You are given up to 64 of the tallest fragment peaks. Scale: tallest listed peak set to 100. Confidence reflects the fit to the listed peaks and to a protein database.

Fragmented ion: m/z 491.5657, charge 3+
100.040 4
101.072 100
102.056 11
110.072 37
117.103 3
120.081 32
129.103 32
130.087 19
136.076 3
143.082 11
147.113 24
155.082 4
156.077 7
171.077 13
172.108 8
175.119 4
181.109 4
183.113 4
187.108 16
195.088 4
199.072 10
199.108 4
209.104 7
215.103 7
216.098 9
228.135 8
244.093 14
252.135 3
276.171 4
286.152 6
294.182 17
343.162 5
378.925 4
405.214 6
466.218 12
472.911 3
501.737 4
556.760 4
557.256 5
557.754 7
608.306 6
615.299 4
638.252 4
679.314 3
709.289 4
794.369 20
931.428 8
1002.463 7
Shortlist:
* [Carbamidomethyl]-ADVQAHGEGQEFK (confidence 65%)
* AD[Carbamidomethyl]VQAHGEGQEFK (confidence 5%)
* something else (confidence 30%)
The peaks do not settle the modification site.
Observed mass: 1471.675 Da
Ion assignments (best match): 101.072 is a1, 102.056 is imm. E, 110.072 is imm. H, 120.081 is imm. F, 129.103 is y1-H2O, 130.087 is y1-NH3, 147.113 is y1, 181.109 is int. AH-CO, 187.108 is int. DV-CO, 195.088 is int. HG, 209.104 is int. AH, 215.103 is int. DV, 216.098 is a2, 228.135 is int. VQ, 244.093 is b2, 276.171 is y2-H2O, 294.182 is y2, 343.162 is b3, 405.214 is y3-H2O, 466.218 is y8++, 501.737 is y9++, 556.760 is y10-H2O++, 557.256 is y10-NH3++, 557.754 is y10-NH3++ M+1, 608.306 is y5, 615.299 is y11++, 679.314 is b6, 794.369 is y7, 931.428 is y8, 1002.463 is y9

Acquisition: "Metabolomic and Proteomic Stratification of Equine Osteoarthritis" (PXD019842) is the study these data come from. This sample is of Equus caballus origin. Recorded for this sample: material: synovial fluid; extract: native (no depletion). The digestion used trypsin. The mass spectrometer used for acquisition was Q Exactive.